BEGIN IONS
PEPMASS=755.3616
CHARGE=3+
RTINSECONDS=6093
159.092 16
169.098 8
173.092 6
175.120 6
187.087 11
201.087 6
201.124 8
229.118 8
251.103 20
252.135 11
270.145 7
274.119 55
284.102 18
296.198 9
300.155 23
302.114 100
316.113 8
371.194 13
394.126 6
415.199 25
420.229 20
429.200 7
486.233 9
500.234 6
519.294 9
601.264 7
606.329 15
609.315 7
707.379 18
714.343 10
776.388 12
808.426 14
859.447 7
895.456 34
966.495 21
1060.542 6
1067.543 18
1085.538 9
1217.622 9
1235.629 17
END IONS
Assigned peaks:
420.229 y3 +C(cam)LK
519.294 y4 +V
606.329 y5 +S
707.379 y6 +T
808.426 y7 +T
895.456 y8 +S
966.495 y9 +A
1067.543 y10 +T
1235.629 y12 +PA
302.114 b2 +DW
415.199 b3 +I
486.233 b4 +A
601.264 b5 +D
714.343 b6 +L
1217.622 y12-H2O
609.315 y12-H2O(2+)
284.102 b2-H2O
274.119 a2
169.098 internal PA
173.092 internal AT
201.087 internal AE
201.124 internal DL-CO
229.118 internal DL
252.135 internal PAT-H2O
270.145 internal PAT
300.155 internal IAD
316.113 internal AED
371.194 internal ADLA
429.200 internal DLAE
159.092 W immonium
Rank 1: DWIADLAEDPATASTTSVC(cam)LK (confidence 99%)
PTMs: carbamidomethylation on C19
Molecular formula: C97H154N24O36S
Monoisotopic mass: 2263.0678 Da
Protein match: phosphoserine transaminase (Pden_0813, A1B081)
Protein positions: 290-310
Precursor neutral mass: 2263.063 Da
Order not shown by the fragments: D1-W2, A7-D9, P10-A11, C19-K21

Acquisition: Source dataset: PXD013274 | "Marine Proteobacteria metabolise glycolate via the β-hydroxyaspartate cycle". Sample source (organism): Paracoccus denitrificans PD1222. Recorded for this sample: strain: PD1222; material: cells; time: mid-exponential phase; extract: SDS lysate, tryptic peptides (SP3). Protein cleavage by trypsin. Spectra from Q Exactive.